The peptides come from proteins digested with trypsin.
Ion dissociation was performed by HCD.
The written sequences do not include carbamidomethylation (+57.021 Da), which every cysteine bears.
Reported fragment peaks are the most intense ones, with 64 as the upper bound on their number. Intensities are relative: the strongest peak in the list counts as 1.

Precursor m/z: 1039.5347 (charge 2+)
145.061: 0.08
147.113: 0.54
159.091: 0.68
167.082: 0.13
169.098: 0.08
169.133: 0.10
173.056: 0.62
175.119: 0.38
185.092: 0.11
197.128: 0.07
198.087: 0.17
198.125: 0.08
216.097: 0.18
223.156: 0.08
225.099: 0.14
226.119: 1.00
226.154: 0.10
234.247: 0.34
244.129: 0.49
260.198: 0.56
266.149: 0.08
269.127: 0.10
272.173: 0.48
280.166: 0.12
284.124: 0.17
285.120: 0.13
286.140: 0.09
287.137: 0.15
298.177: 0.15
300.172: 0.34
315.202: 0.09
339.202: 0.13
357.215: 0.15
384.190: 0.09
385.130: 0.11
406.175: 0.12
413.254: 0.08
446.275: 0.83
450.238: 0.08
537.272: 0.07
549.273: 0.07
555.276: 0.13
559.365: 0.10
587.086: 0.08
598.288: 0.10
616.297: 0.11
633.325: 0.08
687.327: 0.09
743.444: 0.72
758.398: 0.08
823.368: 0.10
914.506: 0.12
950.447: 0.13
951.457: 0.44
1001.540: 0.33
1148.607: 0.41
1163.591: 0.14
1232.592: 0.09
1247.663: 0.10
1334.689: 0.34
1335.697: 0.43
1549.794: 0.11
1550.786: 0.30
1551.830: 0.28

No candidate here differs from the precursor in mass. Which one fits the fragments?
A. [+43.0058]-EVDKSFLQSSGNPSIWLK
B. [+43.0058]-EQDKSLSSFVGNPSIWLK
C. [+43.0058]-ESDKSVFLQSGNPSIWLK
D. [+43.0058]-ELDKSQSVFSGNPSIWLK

It is D, [+43.0058]-ELDKSQSVFSGNPSIWLK. Match counts for b and y ions: 8 for A, 9 for B, 8 for C and 14 for D.

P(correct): 99%
Peak identities: 145.061 (a_1+) | 147.113 (y_1+) | 159.091 (imm. W) | 167.082 (internal PS-H2O) | 173.056 (b_1+) | 185.092 (internal PS) | 198.087 (internal SQ-H2O) | 216.097 (internal SQ) | 244.129 (internal DK) | 260.198 (y_2+) | 272.173 (internal IW-CO) | 280.166 (internal PSI-H2O) | 286.140 (b_2+) | 298.177 (internal PSI) | 300.172 (internal IW) | 357.215 (internal LDK) | 413.254 (internal IWL) | 446.275 (y_3+) | 559.365 (y_4+) | 598.288 (b_5-H2O+) | 616.297 (b_5+) | 743.444 (y_6+) | 914.506 (y_8+) | 1001.540 (y_9+) | 1148.607 (y_10+) | 1247.663 (y_11+) | 1334.689 (y_12+) | 1335.697 (y_12+ 13C) | 1549.794 (y_14+)